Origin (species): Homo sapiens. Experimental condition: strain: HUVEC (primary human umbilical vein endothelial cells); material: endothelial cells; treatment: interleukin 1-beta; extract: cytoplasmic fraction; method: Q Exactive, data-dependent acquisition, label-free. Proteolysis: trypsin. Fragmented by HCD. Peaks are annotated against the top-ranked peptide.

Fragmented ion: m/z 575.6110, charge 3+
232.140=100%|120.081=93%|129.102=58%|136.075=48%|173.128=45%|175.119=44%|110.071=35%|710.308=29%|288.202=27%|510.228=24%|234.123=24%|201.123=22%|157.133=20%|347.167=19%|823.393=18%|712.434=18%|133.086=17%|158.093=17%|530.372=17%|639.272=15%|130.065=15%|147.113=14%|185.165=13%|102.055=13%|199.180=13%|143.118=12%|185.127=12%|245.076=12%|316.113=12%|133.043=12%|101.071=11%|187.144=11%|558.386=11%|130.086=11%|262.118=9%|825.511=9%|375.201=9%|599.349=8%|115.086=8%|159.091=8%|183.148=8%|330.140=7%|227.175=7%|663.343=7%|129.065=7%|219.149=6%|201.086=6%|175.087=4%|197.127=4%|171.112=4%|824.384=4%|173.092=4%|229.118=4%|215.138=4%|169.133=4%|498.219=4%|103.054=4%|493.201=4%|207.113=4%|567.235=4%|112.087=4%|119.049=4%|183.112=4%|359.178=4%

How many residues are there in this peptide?
Its length is 15 residues.

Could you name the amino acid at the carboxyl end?
It is arginine (R).

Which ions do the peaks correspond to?
mz,ion
175.119,y1 +R
232.140,y2 +G
347.167,y3 +N(deam)
510.228,y4 +Y
639.272,y5 +E
710.308,y6 +A
823.393,y7 +L
201.123,b2 +TV
158.093,y1-17
330.140,y3-17
493.201,y4-17
183.112,b2-18
498.219,b5-18
173.128,a2
316.113,internal DEA
102.055,imm. E
112.087,imm. R-17
133.043,imm. C(cam)
136.075,imm. Y

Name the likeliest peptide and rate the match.
TVDEAC(cam)LLLAEYN(deam)GR
Confidence: firm, 99%
Other possibilities: none

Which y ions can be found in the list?
y1, y2, y3, y4, y5, y6 and y7.

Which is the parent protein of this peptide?
Regulation of nuclear pre-mRNA domain-containing protein 1B (RPRD1B, Q9NQG5), residues 229 to 243.